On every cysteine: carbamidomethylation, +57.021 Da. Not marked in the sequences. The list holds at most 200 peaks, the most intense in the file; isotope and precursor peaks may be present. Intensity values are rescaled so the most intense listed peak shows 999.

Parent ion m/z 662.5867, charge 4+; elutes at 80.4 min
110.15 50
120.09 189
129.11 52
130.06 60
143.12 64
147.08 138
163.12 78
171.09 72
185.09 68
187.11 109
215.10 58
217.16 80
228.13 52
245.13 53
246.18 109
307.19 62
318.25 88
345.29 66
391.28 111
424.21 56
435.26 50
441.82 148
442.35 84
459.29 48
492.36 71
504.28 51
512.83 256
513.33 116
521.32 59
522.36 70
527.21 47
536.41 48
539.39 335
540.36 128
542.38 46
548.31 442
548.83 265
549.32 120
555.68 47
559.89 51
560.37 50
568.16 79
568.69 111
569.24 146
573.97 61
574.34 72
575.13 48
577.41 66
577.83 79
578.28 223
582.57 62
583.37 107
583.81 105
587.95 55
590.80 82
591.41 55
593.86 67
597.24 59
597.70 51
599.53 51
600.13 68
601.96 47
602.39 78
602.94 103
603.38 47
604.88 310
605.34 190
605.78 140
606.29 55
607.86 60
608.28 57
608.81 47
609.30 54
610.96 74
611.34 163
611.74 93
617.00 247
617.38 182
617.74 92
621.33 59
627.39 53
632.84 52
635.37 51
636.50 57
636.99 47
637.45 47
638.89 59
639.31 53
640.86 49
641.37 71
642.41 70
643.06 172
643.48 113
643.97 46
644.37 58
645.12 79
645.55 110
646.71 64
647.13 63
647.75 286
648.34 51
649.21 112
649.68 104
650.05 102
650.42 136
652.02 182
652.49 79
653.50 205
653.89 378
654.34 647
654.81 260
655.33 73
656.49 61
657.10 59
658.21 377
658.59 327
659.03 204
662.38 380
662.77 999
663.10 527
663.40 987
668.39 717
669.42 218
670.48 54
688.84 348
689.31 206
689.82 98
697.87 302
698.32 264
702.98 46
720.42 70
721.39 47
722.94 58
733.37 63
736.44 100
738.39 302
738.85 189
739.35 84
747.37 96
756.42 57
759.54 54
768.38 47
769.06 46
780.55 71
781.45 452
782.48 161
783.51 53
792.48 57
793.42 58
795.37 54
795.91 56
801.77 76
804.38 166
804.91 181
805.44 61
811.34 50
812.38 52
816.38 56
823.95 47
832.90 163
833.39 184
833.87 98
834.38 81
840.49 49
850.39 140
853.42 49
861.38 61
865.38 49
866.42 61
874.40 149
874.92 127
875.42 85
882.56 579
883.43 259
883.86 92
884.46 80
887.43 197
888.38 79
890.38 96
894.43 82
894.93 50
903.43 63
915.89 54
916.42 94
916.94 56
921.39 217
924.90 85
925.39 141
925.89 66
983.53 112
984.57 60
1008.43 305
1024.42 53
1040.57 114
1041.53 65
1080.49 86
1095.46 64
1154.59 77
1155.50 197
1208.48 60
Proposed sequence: unidentified

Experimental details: The origin of the sample is Homo sapiens. The peptides result from digestion with trypsin. The fragmentation method was HCD, and the measurements were made on Orbitrap Fusion Lumos. Low-resolution MS/MS; allow 0.5 m/z on fragment masses.